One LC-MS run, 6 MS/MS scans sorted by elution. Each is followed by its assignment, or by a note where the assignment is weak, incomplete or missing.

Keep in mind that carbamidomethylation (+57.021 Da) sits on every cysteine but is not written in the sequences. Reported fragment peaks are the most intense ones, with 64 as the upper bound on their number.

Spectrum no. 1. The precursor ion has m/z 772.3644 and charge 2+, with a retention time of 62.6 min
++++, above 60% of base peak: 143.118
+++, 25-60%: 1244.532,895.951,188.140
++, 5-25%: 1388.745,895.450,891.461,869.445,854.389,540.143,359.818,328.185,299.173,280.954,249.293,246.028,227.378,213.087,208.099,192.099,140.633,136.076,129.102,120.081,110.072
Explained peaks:
1244.532  y10
299.173  b3 +AIN
129.102  y1-H2O
120.081  Imm-F
Ranked matches:
1. AINFSDCTVCLDK selected as M+1 | 35%

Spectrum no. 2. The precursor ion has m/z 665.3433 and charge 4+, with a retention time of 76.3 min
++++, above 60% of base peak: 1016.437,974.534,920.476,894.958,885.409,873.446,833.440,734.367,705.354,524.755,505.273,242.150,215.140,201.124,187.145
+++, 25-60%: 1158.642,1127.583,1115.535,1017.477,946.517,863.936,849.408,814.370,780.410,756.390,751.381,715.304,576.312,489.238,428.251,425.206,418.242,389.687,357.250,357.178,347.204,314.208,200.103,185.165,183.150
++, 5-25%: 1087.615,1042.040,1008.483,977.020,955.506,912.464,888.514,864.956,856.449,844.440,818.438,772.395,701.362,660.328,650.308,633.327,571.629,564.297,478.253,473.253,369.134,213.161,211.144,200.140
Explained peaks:
347.204  y3 +ATR
418.242  y4 +A
505.273  y5 +S
576.312  y6 +A
705.354  y7 +E
818.438  y8 +L
844.440  y15++
894.958  y16++ +T
200.140  b2 +AK
756.390  b7
863.936  b15++
920.476  b16++ +L
977.020  b17++ +L
357.178  internal-DQL
Ranked matches:
1. AKEPTTQITEEVRDQLLEASAATR selected as M+1 | 40%

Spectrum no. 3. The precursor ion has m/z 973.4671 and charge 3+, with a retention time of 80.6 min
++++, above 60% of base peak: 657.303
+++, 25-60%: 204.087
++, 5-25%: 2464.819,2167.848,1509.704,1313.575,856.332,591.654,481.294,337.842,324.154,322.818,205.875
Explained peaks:
324.154  y6++
657.303  b5
Ranked matches:
1. LNHEYKKYLDADQSYTMAVEAGQSR selected as M+1 | 30%
2. LN(+0.98)HEYKKYLDADQSYTMAVEAGQSR | 15%
3. LNHEYKKYLDADQ(+0.98)SYTMAVEAGQSR | 5%

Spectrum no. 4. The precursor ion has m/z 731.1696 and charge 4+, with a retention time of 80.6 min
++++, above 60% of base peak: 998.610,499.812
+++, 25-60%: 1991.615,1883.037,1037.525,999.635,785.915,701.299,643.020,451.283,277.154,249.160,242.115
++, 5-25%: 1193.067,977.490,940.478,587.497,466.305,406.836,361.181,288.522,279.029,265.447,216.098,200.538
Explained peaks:
249.160  y4++
451.283  y8++
998.610  y9 +P
499.812  y9++
242.115  b3 +SPG
Ranked matches:
1. SPGLLSPTFRPGIPSSQTVPPPLPKPPR selected as M+1 | 55%

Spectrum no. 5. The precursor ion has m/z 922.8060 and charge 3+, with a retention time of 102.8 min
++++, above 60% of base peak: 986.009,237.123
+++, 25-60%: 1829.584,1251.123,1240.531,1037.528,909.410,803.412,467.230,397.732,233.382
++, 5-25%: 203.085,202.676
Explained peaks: no ion series assigned
Ranked matches: none found

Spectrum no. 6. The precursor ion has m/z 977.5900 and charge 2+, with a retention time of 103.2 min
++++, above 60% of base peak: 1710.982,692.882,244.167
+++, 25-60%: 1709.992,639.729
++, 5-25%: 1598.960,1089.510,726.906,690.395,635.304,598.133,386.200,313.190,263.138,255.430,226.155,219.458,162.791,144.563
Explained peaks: no ion series assigned
Ranked matches: no reliable match

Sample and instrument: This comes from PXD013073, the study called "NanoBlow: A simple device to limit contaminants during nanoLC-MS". Sample source (organism): Mus musculus. Conditions of this sample: material: brain tryptic digest; dose: 100 ng peptide injected. Protease used: trypsin. Measured on Q Exactive (HCD).